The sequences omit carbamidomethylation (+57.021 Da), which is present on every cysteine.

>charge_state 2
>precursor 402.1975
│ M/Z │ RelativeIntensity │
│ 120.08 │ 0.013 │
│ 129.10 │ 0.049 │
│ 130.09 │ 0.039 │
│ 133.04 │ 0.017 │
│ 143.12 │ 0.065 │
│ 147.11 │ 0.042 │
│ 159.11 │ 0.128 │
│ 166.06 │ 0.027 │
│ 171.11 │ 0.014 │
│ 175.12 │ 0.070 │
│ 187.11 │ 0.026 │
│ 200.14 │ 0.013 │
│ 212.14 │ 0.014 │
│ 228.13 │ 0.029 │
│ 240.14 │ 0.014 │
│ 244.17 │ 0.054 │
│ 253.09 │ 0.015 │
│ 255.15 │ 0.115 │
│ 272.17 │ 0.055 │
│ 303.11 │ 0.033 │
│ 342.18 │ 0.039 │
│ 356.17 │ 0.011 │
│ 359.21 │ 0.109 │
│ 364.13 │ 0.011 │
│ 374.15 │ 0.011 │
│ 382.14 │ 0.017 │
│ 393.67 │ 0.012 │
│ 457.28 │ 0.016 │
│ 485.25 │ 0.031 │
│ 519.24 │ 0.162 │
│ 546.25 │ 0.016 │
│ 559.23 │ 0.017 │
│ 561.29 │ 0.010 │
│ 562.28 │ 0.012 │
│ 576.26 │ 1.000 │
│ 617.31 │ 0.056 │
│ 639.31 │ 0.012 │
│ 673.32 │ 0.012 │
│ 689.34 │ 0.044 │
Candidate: GGIGCSPR (99%)
Monoisotopic mass: 802.3756 Da; Mass error: +6.1 ppm; Intensity explained: 72%; Bond coverage: 6 of 7; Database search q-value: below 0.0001; Measured neutral mass: 802.380 Da
Ions assigned: 576.26 is y5; 519.24 is y4; 255.15 is y2-NH3; 359.21 is y3; 175.12 is y1; 143.12 is GI-CO internal; 272.17 is y2; 689.34 is y6; 342.18 is y3-NH3; 228.13 is b3; 133.04 is immonium C(cam); 559.23 is y5-NH3; 171.11 is GI internal; 200.14 is a3

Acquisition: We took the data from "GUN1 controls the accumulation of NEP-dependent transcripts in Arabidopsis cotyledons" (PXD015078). The sample was sourced from Arabidopsis thaliana. The sample: strain: Col-0; genotype: wild type; material: seedlings (cotyledons); treatment: lincomycin; time: 6 days after sowing; extract: soluble protein fraction. Proteins were cut into peptides with trypsin. The instrument used was Q Exactive.